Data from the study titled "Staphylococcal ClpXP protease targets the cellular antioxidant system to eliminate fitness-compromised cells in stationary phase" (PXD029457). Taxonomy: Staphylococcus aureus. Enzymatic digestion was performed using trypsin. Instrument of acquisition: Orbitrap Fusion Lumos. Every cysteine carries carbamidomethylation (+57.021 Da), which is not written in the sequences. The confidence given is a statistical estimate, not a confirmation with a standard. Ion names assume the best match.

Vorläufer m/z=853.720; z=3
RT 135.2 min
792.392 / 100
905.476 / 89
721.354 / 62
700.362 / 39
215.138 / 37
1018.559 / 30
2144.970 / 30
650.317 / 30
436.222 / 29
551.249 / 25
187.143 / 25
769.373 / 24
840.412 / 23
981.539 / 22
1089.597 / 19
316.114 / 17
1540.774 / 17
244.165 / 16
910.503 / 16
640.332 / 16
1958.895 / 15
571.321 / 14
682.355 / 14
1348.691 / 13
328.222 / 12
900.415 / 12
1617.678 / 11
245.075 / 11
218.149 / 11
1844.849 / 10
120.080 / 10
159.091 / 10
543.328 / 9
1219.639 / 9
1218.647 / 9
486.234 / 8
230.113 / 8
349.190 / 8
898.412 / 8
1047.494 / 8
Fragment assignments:
244.165  y2
900.415  y8
1047.494  y9
1958.895  y17
2144.970  y18
245.075  b2
316.114  b3
120.080  immonium F
159.091  immonium W
Best candidate: EDAVWDLTQVFADFAEGDFHPK, carrying a sodium ion in place of a proton (+21.982 Da) at an undetermined site
Match confidence: tentative, 40%
Neutral mass: 2558.138 Da